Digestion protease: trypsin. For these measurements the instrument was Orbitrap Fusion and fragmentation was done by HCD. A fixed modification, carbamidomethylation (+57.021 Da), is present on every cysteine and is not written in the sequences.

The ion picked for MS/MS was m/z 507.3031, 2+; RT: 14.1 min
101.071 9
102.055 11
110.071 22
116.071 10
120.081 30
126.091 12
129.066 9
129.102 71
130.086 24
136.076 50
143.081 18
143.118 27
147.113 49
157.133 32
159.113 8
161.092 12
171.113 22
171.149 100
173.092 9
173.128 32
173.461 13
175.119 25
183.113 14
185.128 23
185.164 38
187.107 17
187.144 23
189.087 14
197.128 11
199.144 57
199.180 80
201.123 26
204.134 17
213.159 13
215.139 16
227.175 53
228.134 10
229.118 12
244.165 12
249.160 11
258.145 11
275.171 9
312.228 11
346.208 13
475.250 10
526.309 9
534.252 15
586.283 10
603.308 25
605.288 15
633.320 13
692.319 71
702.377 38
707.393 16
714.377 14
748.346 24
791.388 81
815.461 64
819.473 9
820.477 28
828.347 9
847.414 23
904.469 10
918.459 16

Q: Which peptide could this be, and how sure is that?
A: VVIVQEAQK
P(correct): 0.99

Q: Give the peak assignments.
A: y1 at 147.113; y2 at 275.171; y3 at 346.208; y4 at 475.250; y5 at 603.308; y6 at 702.377; y7 at 815.461; b2 at 199.144; b3 at 312.228; y1-H2O at 129.102; y1-NH3 at 130.086; y2-NH3 at 258.145; y5-NH3 at 586.283; a2 at 171.149; imm. Q at 101.071; imm. E at 102.055

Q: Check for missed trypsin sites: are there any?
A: The peptide contains none.

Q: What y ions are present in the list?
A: y1, y2, y3, y4, y5, y6 and y7.

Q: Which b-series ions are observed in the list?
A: b2 and b3.